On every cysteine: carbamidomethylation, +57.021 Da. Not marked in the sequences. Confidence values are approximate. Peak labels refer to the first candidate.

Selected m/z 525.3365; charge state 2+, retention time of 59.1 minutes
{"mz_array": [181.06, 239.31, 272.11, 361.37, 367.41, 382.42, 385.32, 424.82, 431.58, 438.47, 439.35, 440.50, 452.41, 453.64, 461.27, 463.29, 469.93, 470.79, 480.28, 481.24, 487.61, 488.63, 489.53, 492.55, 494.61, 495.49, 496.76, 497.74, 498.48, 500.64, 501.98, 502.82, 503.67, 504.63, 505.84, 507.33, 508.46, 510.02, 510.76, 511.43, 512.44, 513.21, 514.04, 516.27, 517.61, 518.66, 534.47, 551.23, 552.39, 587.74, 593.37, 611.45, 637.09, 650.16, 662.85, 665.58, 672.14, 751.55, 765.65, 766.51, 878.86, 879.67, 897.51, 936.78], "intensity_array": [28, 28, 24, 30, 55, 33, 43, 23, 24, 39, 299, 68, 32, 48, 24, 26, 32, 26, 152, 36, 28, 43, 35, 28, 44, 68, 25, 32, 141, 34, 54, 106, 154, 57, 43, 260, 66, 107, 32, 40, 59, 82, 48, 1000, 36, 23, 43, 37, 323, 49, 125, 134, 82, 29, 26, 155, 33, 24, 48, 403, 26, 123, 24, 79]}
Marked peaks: 382.42 is y4, 439.35 is y5, 552.39 is y6, 665.58 is y7, 766.51 is y8, 879.67 is y9, 936.78 is y10, 385.32 is b4, 498.48 is b5, 611.45 is b6, 897.51 is b10, 534.47 is y6-H2O, 367.41 is b4-H2O, 480.28 is b5-H2O, 593.37 is b6-H2O, 751.55 is b8-H2O, 516.27 is precursor-H2O²⁺, 481.24 is b5-H2O M+1
Sequence: IGITILGTGAK(+6.02) (0.99)
Monoisotopic mass: 1048.6588 Da; Explained intensity: 58%; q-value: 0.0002; Order taken from the database: T8-A10

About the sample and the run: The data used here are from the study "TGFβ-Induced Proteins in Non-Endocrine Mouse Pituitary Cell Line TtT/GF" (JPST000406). The sample material stems from Mus musculus. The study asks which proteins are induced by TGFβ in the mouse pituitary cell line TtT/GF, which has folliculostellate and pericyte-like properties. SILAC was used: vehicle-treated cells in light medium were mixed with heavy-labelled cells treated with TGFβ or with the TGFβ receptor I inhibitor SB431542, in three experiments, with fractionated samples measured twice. Experimental condition: strain: TtT/GF; material: cultured cells; silac mix: vehicle (light) and SB431542 TGFβ receptor I inhibitor (heavy); fraction: fraction 17. Protease for the digest: trypsin. Note that the instrument was LTQ Orbitrap. Fragment masses are of low resolution, good to about 0.5 m/z.